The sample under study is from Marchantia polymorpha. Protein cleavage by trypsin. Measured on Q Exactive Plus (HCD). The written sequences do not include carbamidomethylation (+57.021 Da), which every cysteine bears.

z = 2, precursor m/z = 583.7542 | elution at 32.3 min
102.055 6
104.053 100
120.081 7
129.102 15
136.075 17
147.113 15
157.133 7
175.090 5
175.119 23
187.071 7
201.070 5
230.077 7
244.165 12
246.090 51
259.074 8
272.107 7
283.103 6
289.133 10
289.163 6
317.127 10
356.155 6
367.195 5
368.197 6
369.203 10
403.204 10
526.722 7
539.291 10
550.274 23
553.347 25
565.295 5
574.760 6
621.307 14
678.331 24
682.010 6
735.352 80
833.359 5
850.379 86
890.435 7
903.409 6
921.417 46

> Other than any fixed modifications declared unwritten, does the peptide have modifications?
No, none to report.

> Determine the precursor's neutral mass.
That works out to 1165.494 Da: (m/z − 1.00728) × 2.

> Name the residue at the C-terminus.
R, arginine.

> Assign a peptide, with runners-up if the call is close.
GGMADGGAFNNR
Estimated confidence: secure

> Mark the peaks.
104.053 imm M | 120.081 imm F | 175.119 y1+ | 187.071 int(AD) | 230.077 int(DGG) | 246.090 b3+ | 289.133 a4+ | 289.163 y2+ | 317.127 b4+ | 403.204 y3+ | 550.274 y4+ | 621.307 y5+ | 678.331 y6+ | 735.352 y7+ | 833.359 y8-NH3+ | 850.379 y8+ | 903.409 y9-H2O+ | 921.417 y9+

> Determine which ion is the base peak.
Assignment for m/z 104.053: imm M, i.e. the immonium ion of methionine.

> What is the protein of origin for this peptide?
Uncharacterized protein (AXG93_3506s1050, A0A176VM96), residues 1464 to 1475; number of other genes with the same peptide: 1.